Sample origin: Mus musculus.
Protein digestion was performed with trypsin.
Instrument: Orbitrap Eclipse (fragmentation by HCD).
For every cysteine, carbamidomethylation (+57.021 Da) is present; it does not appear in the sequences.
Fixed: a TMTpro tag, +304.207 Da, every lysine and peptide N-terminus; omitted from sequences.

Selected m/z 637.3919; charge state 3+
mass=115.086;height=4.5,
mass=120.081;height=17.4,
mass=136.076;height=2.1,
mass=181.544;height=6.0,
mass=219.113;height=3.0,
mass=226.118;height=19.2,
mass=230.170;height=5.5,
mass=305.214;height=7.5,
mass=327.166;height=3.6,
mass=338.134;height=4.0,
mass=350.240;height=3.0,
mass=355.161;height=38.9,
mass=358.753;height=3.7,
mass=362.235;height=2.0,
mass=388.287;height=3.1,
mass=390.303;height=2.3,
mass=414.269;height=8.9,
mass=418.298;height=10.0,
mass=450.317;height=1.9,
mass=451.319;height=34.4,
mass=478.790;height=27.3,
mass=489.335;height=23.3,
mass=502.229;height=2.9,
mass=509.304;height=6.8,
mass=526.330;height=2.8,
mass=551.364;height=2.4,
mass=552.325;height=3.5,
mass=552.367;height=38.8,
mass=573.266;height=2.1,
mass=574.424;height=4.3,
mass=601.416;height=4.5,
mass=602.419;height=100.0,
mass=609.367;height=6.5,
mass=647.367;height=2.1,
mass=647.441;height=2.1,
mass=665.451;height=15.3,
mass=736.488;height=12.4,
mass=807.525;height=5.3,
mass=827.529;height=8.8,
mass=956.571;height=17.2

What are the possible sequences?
{"IALPQEFAALTK": "99%"}

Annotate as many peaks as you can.
| m/z | ion |
|---|---|
| 451.319 | y(1) |
| 552.367 | y(2) |
| 665.451 | y(3) |
| 736.488 | y(4) |
| 807.525 | y(5) |
| 418.298 | b(1) |
| 489.335 | b(2) |
| 602.419 | b(3) |
| 827.529 | b(5) |
| 956.571 | b(6) |
| 647.441 | y(3)-H2O |
| 390.303 | a(1) |
| 574.424 | a(3) |
| 219.113 | int FA |
| 226.118 | int PQ |
| 355.161 | int PQE |
| 502.229 | int PQEF |
| 573.266 | int PQEFA |
| 120.081 | Imm-F |
| 305.214 | intact tag |

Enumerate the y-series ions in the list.
y1, y2, y3, y4 and y5.

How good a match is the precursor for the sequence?
Calculation gives m/z 637.3917, hence an error of +0.3 ppm.

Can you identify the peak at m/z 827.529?
The ion b(5) accounts for m/z 827.529: the first 5 residues (IALPQ), charge 1+.